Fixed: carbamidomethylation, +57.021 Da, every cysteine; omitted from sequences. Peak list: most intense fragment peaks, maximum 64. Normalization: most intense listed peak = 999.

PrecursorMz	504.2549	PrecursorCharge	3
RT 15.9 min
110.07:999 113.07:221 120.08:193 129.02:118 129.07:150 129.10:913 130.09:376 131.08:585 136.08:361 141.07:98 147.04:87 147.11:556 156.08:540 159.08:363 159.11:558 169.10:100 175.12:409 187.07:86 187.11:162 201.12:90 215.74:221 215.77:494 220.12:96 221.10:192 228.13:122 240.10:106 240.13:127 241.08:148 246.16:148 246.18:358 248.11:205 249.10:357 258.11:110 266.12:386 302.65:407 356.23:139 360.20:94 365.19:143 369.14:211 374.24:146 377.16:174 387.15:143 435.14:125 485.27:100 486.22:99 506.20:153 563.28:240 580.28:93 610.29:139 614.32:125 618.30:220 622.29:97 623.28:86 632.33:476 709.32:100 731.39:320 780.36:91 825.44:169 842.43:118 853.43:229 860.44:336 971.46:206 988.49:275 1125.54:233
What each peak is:
ion	m/z
y1 +K	147.11
y2 +V	246.18
y3 +Q	374.24
y5 +EE	632.33
y6 +V	731.39
y7 +E	860.44
y8 +Q	988.49
y9 +H	1125.54
y9^2+	563.28
b2 +AS	159.08
b7	780.36
y1-18	129.10
y1-17	130.09
y3-18	356.23
y4-18	485.27
y5-18	614.32
y7-18	842.43
y8-17	971.46
y10-18^2+	618.30
b2-18	141.07
b3-18	240.13
a2	131.08
int(SV-28)	159.11
int(SV-18)	169.10
int(SV)	187.11
int(VQ)	228.13
int(QE-18)	240.10
int(QE)	258.11
int(QH)	266.12
int(VQH)	365.19
int(EEQ-18)	369.14
int(EEQ)	387.15
int(QEVE)	486.22
imm H	110.07
Likeliest peptide: ASVQHQEVEEQVK (prob. 99%)
Modified residues: none
Calculated monoisotopic mass: 1509.7423 Da
Mass error: +0.4 ppm
Cleavages seen: 9 of 12
Protein: Epidermal growth factor receptor kinase (EmuJ_000128200, A0A087VYW7)
Residues: 121-133
Organism: Echinococcus multilocularis
Observed mass: 1509.743 Da
Residues whose order the peaks leave open: A1-S2, V3-Q4

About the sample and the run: The biological source of the sample is Echinococcus multilocularis. Proteins were subjected to digestion with trypsin. Fragmentation = HCD.